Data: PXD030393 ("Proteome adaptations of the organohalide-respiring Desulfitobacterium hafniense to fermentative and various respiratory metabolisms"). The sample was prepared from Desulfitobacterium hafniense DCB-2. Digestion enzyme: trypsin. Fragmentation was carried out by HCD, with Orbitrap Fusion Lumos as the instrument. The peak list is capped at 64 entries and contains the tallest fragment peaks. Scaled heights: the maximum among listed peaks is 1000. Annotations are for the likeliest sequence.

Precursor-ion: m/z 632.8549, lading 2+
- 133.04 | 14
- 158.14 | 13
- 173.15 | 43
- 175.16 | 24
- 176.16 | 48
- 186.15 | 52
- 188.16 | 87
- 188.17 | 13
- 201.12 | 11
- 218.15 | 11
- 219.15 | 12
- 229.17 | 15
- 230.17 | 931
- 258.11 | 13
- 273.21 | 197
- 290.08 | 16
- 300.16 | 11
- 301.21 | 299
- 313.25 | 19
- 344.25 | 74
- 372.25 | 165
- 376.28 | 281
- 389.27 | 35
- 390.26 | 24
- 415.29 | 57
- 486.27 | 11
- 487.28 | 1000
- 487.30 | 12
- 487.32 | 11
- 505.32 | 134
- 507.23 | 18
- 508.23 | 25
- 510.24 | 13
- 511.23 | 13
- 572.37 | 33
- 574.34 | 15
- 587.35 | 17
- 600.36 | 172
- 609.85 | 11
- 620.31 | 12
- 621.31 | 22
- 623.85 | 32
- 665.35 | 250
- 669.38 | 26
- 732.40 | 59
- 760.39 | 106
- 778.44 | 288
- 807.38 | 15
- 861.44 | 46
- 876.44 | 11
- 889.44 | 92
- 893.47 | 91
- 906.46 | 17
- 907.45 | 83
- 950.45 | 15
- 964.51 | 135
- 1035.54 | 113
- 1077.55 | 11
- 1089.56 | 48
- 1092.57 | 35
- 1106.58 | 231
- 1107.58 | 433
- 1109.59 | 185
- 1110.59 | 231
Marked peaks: 376.28 y1 +K[TMT6plex], 505.32 y2 +E, 665.35 y3 +C[Carbamidomethyl], 778.44 y4 +I, 893.47 y5 +D, 964.51 y6 +A, 301.21 b1 +[TMT6plex]-A, 372.25 b2 +A, 487.28 b3 +D, 600.36 b4 +I, 760.39 b5 +C[Carbamidomethyl], 889.44 b6 +E, 487.32 y2-18, 876.44 y5-17, 273.21 a1, 344.25 a2, 572.37 a4, 732.40 a5, 861.44 a6, 623.85 precursor-18^2+, 290.08 int(C[Carbamidomethyl]E), 300.16 int(ADI), 133.04 Imm-C(cam), 230.17 intact tag
Candidate: [TMT6plex]-AADIC[Carbamidomethyl]EK[TMT6plex]
Estimated confidence: very strong, 99%
Modified residues: a TMT 6/10/11-plex tag on the N-terminus, carbamidomethylation on C5 and a TMT 6/10/11-plex tag on K7 | Molecular formula: C48[13C]8H95N11[15N]2O17S | Calculated monoisotopic mass: 1263.6899 Da | Precursor mass error: +4.2 ppm | Share of listed intensity explained: 68% | Bonds covered: 6 of 6 | Protein match: Extracellular ligand-binding receptor (Dhaf_4926, B8G0I4) | Protein positions: 346-352 | Measured neutral mass: 1263.695 Da